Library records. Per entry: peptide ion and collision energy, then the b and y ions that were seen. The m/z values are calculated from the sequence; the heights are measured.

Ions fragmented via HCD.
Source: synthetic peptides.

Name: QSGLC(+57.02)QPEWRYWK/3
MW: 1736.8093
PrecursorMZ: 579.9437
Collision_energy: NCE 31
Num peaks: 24
147.113 23 y1
216.098 8 b2
273.119 3 b3
326.682 2 y4++
333.192 8 y2
386.203 10 b4
419.722 16 y5++
484.243 3 y6++
496.255 5 y3
532.769 100 y7++
546.234 5 b5
596.799 9 y8++
652.357 8 y4
674.293 1 b6
676.814 78 y9++
703.320 2 b11++
733.356 8 y10++
761.867 27 y11++
796.359 6 b12++
805.383 16 y12++
838.436 25 y5
967.478 10 y6
1064.531 72 y7
1192.590 4 y8

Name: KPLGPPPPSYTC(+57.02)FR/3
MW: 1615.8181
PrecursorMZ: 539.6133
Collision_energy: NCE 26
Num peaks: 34
175.119 1 y1
226.155 4 b2
241.613 1 y3++
247.160 21 b5++
292.136 4 y4++
295.687 100 b6++
322.187 2 y2
339.239 4 b3
344.213 54 b7++
373.668 5 y5++
392.739 14 b8++
396.261 25 b4
436.255 8 b9++
465.711 6 y7++
482.218 13 y3
493.313 49 b5
514.237 13 y8++
517.787 3 b10++
562.763 7 y9++
568.311 3 b11++
583.266 25 y4
590.366 18 b6
611.290 2 y10++
639.800 1 y11++
687.419 5 b7
696.342 1 y12++
744.869 1 y13++
746.329 20 y5
833.361 33 y6
871.504 9 b9
930.414 88 y7
1027.467 15 y8
1034.567 2 b10
1124.519 2 y9

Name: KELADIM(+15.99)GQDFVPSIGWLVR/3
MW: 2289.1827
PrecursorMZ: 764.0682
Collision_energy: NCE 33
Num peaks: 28
175.119 5 y1
258.145 1 b2
274.187 2 y2
371.229 3 b3
387.271 2 y3
409.210 2 b7++
442.266 4 b4
464.274 26 y8++
501.750 1 b9++
513.808 1 y9++
557.293 6 b5
559.263 8 b10++
573.351 3 y4
630.372 15 y5
632.798 3 b11++
670.377 8 b6
743.456 8 y6
817.412 7 b7
830.488 13 y7
874.434 2 b8
927.541 100 y8
1002.492 3 b9
1026.609 5 y9
1117.519 12 b10
1173.678 2 y10
1264.588 9 b11
1288.705 1 y11
1363.656 5 b12

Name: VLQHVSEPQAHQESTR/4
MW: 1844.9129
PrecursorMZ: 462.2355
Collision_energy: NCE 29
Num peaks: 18
175.119 14 y1
213.160 16 b2
351.841 5 y9+++
363.199 15 y3
478.277 17 b4
492.241 9 y4
502.575 48 y13+++
527.257 100 y9++
545.261 16 y14+++
582.955 29 y15+++
620.300 30 y5
635.295 27 y11++
664.378 17 b6
684.829 36 y12++
753.358 24 y13++
757.359 27 y6
828.396 25 y7
1053.507 8 y9

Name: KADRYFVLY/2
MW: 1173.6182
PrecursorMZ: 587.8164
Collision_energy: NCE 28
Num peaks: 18
182.081 33 y1
200.139 1 b2
295.165 41 y2
315.166 2 b3
317.669 1 b5++
391.203 11 b6++
394.234 1 y3
440.737 68 b7++
471.267 3 b4
497.279 100 b8++
541.302 1 y4
634.331 2 b5
781.399 11 b6
860.466 2 y6
880.468 50 b7
975.493 5 y7
993.552 21 b8
1046.531 11 y8

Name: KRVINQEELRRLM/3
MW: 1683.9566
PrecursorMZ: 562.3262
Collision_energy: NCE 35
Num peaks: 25
150.058 27 y1
263.142 5 y2
285.203 18 b2
288.176 2 y4++
306.203 10 b5++
344.718 100 y5++
370.232 8 b6++
384.272 6 b3
409.239 45 y6++
419.243 11 y3
434.754 15 b7++
473.761 4 y7++
497.356 15 b4
499.275 9 b8++
537.790 4 y8++
555.817 2 b9++
594.811 12 y9++
611.399 16 b5
633.867 5 b10++
651.353 20 y10++
700.888 64 y11++
711.918 6 b11++
739.457 4 b6
868.500 10 b7
997.543 13 b8

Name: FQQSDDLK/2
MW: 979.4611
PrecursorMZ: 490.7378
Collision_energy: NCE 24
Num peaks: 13
147.113 7 y1
260.197 33 y2
276.134 59 b2
353.174 1 y6++
375.224 5 y3
404.193 7 b3
417.204 12 y7++
490.251 5 y4
577.283 29 y5
606.252 1 b5
705.341 100 y6
721.279 7 b6
833.400 9 y7